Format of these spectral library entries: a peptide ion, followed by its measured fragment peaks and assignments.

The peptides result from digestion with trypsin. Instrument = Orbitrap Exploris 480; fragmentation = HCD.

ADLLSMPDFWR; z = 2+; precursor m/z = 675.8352
102.056 4
104.054 4 Imm-M
120.082 10 Imm-F
129.103 4
136.076 4
154.024 3
159.093 7 Imm-W
175.121 12 y1
187.073 9 b2
188.072 10
197.130 5
199.182 6 int LL-CO
201.125 7 int LS
205.098 8
215.140 6
227.177 4 int LL
254.151 5
272.164 5 a3
300.157 41 b3
339.169 6
369.179 4
385.245 4 a4
387.135 8
405.159 3
410.242 4
413.246 4 b4
508.269 20 y3
540.320 3
575.412 4
583.536 3
703.320 6 y5-NH3
720.349 81 y5
734.886 5
827.460 5
851.388 26 y6
875.487 7
875.970 6
938.425 100 y7
1051.514 27 y8
Posterior probability: 99%

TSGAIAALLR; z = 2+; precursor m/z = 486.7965
116.071 10
120.082 6
129.103 43
143.082 6 int AA
145.062 6 int SG
159.114 25
161.093 40 a2
171.078 10 b2-H2O
171.113 4
175.089 4
175.120 14 y1
181.099 5
183.115 11
184.075 5
185.166 13
189.089 25 b2
199.109 6
201.124 5
213.162 7
216.101 6 int SGA
228.099 23 b3-H2O
230.079 9
235.108 24
246.110 21 b3
270.147 19
271.180 5 y2-NH3
288.205 5 y2
289.154 9 a4
294.183 7
299.139 5 b4-H2O
312.195 7
317.146 23 b4
343.163 6
394.215 4
399.228 6
401.289 7 y3
420.213 4
455.779 6
457.252 6
472.327 31 y4
478.236 4
498.323 4
515.338 9
527.324 7
533.290 7
543.365 100 y5
571.291 6
589.301 9
628.414 10
629.421 17
646.384 8
656.449 61 y6
657.461 16
684.373 6
702.384 16
709.427 7
727.485 22 y7
728.478 5
742.504 9
759.463 11
771.403 6
784.508 99 y8
789.421 15
871.536 22 y9
Posterior probability: 99%

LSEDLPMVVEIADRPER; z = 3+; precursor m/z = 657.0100
102.056 5 Imm-E
110.072 6
110.584 4
120.081 25
129.103 10
136.077 10
147.113 6
173.129 15 a2
175.120 10 y1
191.118 5
197.129 7
201.125 17 b2
211.144 5 int LP
227.104 7 int PE
260.166 4
332.111 11 int SED
334.141 6
361.118 4
445.197 10 b4
471.248 5
473.273 6
487.263 5
530.295 14
542.797 6 y9²⁺
557.318 17 y4
592.334 5 y10²⁺
592.832 6 y10²⁺+i
645.320 6
655.320 4 y5-NH3
698.361 4
706.376 100 y12²⁺
762.919 23 y13²⁺
820.429 30 y14²⁺
831.406 5
855.418 5
875.960 6 y15-H2O²⁺
884.956 26 y15²⁺
919.474 6 y16-H2O²⁺
928.473 54 y16²⁺
1094.502 8
Posterior probability: 99%